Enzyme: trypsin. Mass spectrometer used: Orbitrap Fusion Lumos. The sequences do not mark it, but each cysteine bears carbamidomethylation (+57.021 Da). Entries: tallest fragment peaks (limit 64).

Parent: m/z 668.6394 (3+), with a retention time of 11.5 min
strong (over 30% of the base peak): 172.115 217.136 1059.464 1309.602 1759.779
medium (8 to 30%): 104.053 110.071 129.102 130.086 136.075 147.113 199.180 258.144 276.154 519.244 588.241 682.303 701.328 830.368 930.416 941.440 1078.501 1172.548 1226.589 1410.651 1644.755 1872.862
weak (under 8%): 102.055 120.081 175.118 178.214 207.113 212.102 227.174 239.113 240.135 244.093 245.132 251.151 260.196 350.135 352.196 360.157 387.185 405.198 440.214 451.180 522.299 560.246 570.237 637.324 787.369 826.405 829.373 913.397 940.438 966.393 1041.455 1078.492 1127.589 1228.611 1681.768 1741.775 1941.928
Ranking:
1. MIDAYTHLETFYNEEK (prob. 0.99)
Mods: none
Formula: C90H130N20O30S
Monoisotopic mass: 2002.8982 Da
Error: -0.9 ppm
Bonds covered: 15 of 15
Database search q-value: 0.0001
Neutral mass: 2002.896 Da
Residues the ladder does not order: none
Annotation: a2 = 217.136; y14 = 1759.779; y8 = 1059.464; y10 = 1309.602; y9 = 1172.548; immonium M = 104.053; y7 = 930.416; y1-H2O = 129.102; immonium H = 110.071; immonium Y = 136.075; y5 = 682.303; y1 = 147.113; y11 = 1410.651; y13 = 1644.755; y15 = 1872.862; y4 = 519.244; y2-H2O = 258.144; y2 = 276.154; y1-NH3 = 130.086; immonium F = 120.081; b2 = 245.132; y12(2+) = 787.369; internal NE = 244.093; y3-H2O = 387.185; y8-H2O = 1041.455; internal TH = 239.113; b3 = 360.157; y6 = 829.373; y14-H2O = 1741.775; internal DAY = 350.135; y7-NH3 = 913.397; internal HL = 251.151; y3 = 405.198; immonium E = 102.055; internal DAYT = 451.180; internal THL = 352.196